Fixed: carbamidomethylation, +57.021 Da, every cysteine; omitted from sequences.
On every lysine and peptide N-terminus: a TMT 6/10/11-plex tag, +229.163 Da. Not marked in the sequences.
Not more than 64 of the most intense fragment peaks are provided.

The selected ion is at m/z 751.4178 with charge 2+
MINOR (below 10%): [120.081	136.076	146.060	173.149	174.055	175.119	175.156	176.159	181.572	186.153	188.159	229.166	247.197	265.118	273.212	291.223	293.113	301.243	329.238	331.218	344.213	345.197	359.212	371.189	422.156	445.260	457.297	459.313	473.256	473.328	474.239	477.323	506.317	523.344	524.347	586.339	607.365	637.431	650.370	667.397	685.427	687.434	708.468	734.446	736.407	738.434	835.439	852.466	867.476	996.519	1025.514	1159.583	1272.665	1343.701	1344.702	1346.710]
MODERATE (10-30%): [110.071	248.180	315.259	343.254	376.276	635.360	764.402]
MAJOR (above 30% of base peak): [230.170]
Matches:
1. IYEEAW[Trp->Kynurenin]TK 90%
Mods: oxidation to kynurenine on W6
Molecular formula: C64[13C]8H110N12[15N]2O20
Error: -1.3 ppm
Explained intensity: 61%
From protein: N-alpha-acetyltransferase 15, NatA auxiliary subunit (Naa15, Q80UM3)
Residues: 279-286
Species: Mus musculus
Measured neutral mass: 1500.821 Da
Order not shown by the fragments: none
Peak identities:
136.076,imm. Y
230.170,whole tag
315.259,a1
343.254,b1
376.276,y1
422.156,int YEE
459.313,y2-18
477.323,y2
506.317,b2
607.365,a3
635.360,b3
650.370,y3-17
667.397,y3
736.407,a4
738.434,y4
764.402,b4
835.439,b5
867.476,y5
996.519,y6
1025.514,b6
1159.583,y7

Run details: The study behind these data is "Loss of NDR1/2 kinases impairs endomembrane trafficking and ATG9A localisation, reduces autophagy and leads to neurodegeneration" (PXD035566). Biological source: Mus musculus. The study asks how loss of the kinases NDR1 and NDR2 in neurons affects brain proteostasis, endocytosis and autophagy. Hippocampi from five neuron-specific Ndr1/2 double knockout mice and five control littermates at postnatal day 20 were TMT 10-plex labelled and analysed for total proteome and phosphoproteome. Only two runs are deposited: one high-pH fraction of the total proteome acquired with two fragmentation methods. Enzyme: trypsin. Fragmentation was carried out by HCD, with Orbitrap Eclipse as the instrument.